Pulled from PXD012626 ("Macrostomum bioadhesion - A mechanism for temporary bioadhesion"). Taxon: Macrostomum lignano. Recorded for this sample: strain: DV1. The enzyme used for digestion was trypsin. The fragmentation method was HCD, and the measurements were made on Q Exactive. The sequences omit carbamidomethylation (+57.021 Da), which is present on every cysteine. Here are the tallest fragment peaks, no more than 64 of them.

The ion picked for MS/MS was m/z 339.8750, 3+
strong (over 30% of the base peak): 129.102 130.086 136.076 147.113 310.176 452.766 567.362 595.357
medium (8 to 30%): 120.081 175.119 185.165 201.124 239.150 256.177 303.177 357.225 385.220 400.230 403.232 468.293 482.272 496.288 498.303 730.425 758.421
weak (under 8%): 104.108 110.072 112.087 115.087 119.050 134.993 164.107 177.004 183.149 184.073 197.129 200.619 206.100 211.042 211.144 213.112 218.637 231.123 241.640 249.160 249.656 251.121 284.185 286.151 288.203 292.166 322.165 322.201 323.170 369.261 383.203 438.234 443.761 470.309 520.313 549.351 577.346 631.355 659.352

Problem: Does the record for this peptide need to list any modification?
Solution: No.

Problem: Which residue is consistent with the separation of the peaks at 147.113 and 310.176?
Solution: A gap of 163.063 fits tyrosine (Y), residue mass 163.063.

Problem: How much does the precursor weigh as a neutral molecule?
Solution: A neutral mass of 1016.603 Da follows from (m/z − 1.00728) × 3.

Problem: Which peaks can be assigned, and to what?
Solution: y1 at 147.113, y2 at 310.176, y4 at 520.313, y6²⁺ at 403.232, y7²⁺ at 452.766, b3 at 369.261, b4 at 498.303, b4²⁺ at 249.656, b5 at 595.357, y1-H2O at 129.102, y1-NH3 at 130.086, y2-H2O at 292.166, y7-H2O²⁺ at 443.761, b5-H2O at 577.346, a2 at 185.165, a4 at 470.309, a5 at 567.362, PL-CO internal at 183.149, PL internal at 211.144, VR internal at 256.177, RE internal at 286.151, REP internal at 383.203, VRE internal at 385.220, VREP internal at 482.272, REPL internal at 496.288, immonium R-NH3 at 112.087, immonium Y at 136.076

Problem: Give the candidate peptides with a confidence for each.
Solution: {"IVREPLYK": "high"}

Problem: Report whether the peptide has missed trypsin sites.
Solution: No cut occurred after R3, so the count is 1.

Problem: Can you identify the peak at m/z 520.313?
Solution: What appears at m/z 520.313 is y4, namely the last 4 residues (PLYK), charge 1+.